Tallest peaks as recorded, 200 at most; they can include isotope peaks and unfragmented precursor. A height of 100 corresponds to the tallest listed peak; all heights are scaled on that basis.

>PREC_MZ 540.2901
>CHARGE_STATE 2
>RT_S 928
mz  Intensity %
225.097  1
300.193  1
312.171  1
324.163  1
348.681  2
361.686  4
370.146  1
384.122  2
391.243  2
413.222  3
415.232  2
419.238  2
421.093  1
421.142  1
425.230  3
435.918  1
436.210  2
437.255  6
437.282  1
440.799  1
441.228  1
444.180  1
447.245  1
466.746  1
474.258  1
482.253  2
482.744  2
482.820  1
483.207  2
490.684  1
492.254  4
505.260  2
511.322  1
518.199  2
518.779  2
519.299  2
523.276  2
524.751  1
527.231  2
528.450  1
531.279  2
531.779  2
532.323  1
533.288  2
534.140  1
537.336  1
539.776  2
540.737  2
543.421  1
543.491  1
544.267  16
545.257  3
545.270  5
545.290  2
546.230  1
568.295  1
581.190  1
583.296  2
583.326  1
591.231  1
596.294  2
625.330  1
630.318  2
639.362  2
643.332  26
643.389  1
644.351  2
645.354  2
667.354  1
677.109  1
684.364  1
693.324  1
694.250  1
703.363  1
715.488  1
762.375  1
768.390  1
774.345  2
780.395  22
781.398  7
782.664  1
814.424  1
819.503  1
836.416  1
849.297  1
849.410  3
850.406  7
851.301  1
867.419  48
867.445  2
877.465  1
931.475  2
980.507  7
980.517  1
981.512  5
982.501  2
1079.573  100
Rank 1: VLSHVMTHR
Match probability: 0.99
Chemical formula: C46H78N16O12S | Theoretical neutral mass: 1078.5706 Da | Precursor error: -4.6 ppm | Share of listed intensity explained: 73% | Bond coverage: 6 of 8 | Protein's organism: Caulobacter vibrioides | Precursor neutral mass: 1078.566 Da | Order not fixed by the main ion series: T7-R9
Annotated peaks:
| m/z | ion |
|---|---|
| 413.22 | y3 |
| 544.27 | y4 |
| 643.33 | y5 |
| 780.40 | y6 |
| 867.42 | y7 |
| 980.51 | y8 |
| 300.19 | b3 |
| 437.26 | b4 |
| 667.35 | b6 |
| 527.23 | y4-NH3 |
| 625.33 | y5-H2O |
| 762.38 | y6-H2O |
| 849.41 | y7-H2O |
| 850.41 | y7-NH3 |
| 482.25 | y8-NH3++ |
| 419.24 | b4-H2O |
| 639.36 | a6 |
| 531.28 | parent-H2O++ |
| 1079.57 | parent |
| 225.10 | SH internal |
| 324.16 | SHV internal |
| 531.78 | parent-H2O++ 13C |
| 545.27 | y4 13C |
| 781.40 | y6 13C |
| 981.51 | y8 13C |

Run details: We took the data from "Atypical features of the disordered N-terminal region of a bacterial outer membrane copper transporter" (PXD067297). Organism(s): Caulobacter vibrioides NA1000. Experimental condition: strain: NA1000; medium: PYE. Protein cleavage by trypsin. The instrument in this experiment was timsTOF Pro.